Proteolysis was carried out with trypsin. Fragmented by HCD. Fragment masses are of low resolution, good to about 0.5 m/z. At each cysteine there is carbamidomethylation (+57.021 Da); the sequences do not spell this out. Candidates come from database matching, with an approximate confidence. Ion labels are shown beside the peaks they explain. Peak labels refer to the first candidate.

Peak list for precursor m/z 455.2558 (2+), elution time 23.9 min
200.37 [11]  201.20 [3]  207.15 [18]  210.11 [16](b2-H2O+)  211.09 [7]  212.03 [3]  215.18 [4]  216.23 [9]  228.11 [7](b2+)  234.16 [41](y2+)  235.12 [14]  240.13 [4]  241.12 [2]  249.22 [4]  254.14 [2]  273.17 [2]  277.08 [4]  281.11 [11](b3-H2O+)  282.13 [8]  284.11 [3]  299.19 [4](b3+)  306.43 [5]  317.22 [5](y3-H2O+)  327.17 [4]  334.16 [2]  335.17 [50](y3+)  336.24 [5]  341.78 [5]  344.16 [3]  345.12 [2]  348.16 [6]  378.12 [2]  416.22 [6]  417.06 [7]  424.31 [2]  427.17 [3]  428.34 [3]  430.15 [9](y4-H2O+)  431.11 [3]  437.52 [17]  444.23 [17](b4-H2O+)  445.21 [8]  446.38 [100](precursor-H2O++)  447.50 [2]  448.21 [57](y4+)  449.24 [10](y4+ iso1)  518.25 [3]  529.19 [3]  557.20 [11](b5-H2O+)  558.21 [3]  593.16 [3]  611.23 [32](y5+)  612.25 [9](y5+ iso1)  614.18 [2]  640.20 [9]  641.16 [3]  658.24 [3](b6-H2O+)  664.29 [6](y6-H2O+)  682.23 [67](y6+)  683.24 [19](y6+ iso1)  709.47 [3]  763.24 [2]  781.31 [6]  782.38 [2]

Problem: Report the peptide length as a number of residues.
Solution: Peptide length = 8 residues.

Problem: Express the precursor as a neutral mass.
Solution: Neutral mass: 908.497 Da; formula: (m/z − 1.00728) × 2.

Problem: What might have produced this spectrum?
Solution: QVAYLTSK
Confidence: 99%

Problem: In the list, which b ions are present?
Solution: b2 and b3.

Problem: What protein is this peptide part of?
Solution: SPbeta prophage-derived stress response protein SCP1 (yorD, P68575), residues 92 to 99.